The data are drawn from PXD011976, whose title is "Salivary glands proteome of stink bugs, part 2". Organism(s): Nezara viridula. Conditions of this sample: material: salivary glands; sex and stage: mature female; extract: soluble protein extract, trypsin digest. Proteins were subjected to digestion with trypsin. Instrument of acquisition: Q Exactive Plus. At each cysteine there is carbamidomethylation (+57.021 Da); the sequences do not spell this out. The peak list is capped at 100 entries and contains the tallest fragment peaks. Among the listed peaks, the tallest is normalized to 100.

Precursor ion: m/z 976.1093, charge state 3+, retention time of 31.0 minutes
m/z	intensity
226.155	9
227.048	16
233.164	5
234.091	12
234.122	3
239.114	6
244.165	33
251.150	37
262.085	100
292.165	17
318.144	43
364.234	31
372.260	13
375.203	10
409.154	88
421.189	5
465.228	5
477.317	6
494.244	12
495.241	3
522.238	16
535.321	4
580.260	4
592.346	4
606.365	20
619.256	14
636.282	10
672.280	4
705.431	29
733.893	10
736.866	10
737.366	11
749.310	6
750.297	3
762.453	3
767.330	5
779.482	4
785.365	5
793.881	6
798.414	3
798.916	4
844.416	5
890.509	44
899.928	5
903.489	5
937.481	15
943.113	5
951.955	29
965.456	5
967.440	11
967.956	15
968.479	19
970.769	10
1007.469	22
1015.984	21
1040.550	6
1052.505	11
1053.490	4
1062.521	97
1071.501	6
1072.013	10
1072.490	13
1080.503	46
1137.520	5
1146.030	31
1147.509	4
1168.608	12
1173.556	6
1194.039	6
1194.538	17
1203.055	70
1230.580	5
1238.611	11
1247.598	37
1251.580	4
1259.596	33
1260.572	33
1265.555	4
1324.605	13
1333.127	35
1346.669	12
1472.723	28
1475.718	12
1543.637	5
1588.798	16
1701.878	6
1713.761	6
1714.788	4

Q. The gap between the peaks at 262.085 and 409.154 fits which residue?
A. Here the gap is 147.069, a match for phenylalanine (F) with its residue mass of 147.068.

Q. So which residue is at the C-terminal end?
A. Lysine (K).

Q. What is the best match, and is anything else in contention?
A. TCFINMEQSQTNPHSVDCEIYKPK (confidence 0.99)

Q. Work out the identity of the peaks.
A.
262.085	b2
409.154	b3
1203.055	y20 2+
1080.503	y18 2+
1333.127	y22 2+
1259.596	y21 2+
244.165	y2
1146.030	y19 2+
951.955	y16 2+
1472.723	y12
1007.469	y17-NH3 2+
1015.984	y17 2+
1194.538	y20-NH3 2+
292.165	int(YK)
522.238	b4
937.481	y7
619.256	b5-NH3
1324.605	y22-NH3 2+
372.260	y3
234.091	a2
494.244	a4
1238.611	y10
737.366	y12 2+ isotope
1052.505	y8
375.203	int(FIN)
736.866	y12 2+
636.282	b5
226.155	y2-H2O
793.881	y13 2+
749.310	b6-H2O
1071.501	y18-H2O 2+
1194.039	y20-H2O 2+
785.365	y13-NH3 2+
844.416	y14 2+
767.330	b6
899.928	y15-NH3 2+
1137.520	y19-NH3 2+
421.189	int(CFI)
535.321	y4
750.297	b6-NH3

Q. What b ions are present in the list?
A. b2, b3, b4, b5 and b6.

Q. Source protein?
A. Uncharacterized protein (NEZAVI_LOCUS6817, A0A9P0H7F7), residues 572 to 595.

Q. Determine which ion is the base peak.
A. The signal at m/z 262.085 corresponds to b2, namely the first 2 residues (TC), charge 1+.

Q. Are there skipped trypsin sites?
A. Zero missed sites.